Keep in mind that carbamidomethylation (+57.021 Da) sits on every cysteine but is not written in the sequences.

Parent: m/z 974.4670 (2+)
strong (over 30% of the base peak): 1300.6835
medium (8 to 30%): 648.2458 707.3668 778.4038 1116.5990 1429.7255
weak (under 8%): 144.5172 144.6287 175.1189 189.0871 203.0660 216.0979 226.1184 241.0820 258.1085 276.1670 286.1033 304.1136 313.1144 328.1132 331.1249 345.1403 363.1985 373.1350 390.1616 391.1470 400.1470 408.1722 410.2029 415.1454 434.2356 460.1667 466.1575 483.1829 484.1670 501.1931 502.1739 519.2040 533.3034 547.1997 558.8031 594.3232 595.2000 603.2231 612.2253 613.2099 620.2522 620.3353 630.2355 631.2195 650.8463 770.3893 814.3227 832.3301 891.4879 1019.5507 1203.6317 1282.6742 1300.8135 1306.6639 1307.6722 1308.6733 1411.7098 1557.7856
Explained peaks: 175.1189: y1; 189.0871: b2; 203.0660: internal SN(+0.98); 216.0979: internal SQ; 226.1184: internal PQ; 258.1085: internal QE; 276.1670: y2; 286.1033: b3-H2O; 304.1136: b3; 313.1144: internal N(+0.98)SQ-H2O; 331.1249: internal N(+0.98)SQ; 345.1403: internal SQE; 363.1985: y3; 373.1350: b4-H2O; 391.1470: b4; 410.2029: internal PSPQ; 434.2356: y4; 460.1667: internal N(+0.98)SQE; 501.1931: b5-H2O; 502.1739: b5-NH3; 519.2040: b5; 533.3034: y5; 558.8031: y11++; 594.3232: internal PSPQLA; 620.2522: a6; 620.3353: y6; 630.2355: b6-H2O; 631.2195: b6-NH3; 648.2458: b6; 650.8463: y13++; 707.3668: y7; 770.3893: y15-H2O++; 778.4038: y8; 814.3227: b8-H2O; 832.3301: b8; 891.4879: y9; 1019.5507: y10; 1116.5990: y11; 1203.6317: y12; 1282.6742: y13-H2O; 1300.6835: y13; 1411.7098: y14-H2O; 1429.7255: y14; 1557.7856: y15
Top candidate: TSN(+0.98)SQEPSPQLASSVASTR
Probability correct: 0.99
Mods: deamidation on N3 | Precursor mass error: +0.7 ppm | Intensity explained: 88% | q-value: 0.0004 | Residues the ladder does not order: T1-S2

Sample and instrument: The biological source of the sample is Homo sapiens. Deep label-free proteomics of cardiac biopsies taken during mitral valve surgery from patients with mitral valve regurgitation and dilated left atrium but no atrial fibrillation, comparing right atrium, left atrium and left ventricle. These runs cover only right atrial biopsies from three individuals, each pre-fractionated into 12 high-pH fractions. Sample details: material: right atrium biopsy; clinical group: mitral valve regurgitation; fraction: 7. The peptides result from digestion with trypsin. Fragment spectra were generated by HCD and measured on Q Exactive.